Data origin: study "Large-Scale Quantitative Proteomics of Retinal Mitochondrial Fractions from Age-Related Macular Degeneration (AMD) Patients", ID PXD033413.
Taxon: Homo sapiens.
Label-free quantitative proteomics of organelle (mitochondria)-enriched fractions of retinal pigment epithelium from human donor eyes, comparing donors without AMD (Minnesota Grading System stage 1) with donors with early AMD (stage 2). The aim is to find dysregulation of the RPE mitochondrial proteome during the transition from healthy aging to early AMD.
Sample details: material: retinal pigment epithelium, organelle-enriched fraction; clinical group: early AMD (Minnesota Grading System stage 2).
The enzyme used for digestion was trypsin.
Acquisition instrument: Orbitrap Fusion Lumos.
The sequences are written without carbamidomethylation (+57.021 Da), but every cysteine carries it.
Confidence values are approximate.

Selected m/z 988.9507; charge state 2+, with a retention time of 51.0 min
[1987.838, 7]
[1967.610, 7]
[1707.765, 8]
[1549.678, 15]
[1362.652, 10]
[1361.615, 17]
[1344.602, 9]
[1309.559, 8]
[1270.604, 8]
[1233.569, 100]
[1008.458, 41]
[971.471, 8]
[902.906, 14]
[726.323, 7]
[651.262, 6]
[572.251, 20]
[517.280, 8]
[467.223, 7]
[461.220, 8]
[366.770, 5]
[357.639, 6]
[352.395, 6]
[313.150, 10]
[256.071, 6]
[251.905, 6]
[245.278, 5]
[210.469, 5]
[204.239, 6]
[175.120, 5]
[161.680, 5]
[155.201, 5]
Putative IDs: {"TAPSAGMQPQPSLCSSAMR": 0.90}
Mods: only the fixed ones; Error: -2.3 ppm; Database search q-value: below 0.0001; Observed mass: 1975.887 Da; Residues the ladder does not order: T1-A2, S4-A5, G6-M7, P9-Q10, P11-M18
Labelled peaks: 175.120 y1, 1008.458 y9, 1233.569 y11, 1361.615 y12, 1549.678 y14, 1707.765 y16, 902.906 y17(2+), 1344.602 y12-NH3, 467.223 b6-H2O, 726.323 b8-H2O, 313.150 internal QPS, 572.251 internal PSAGMQ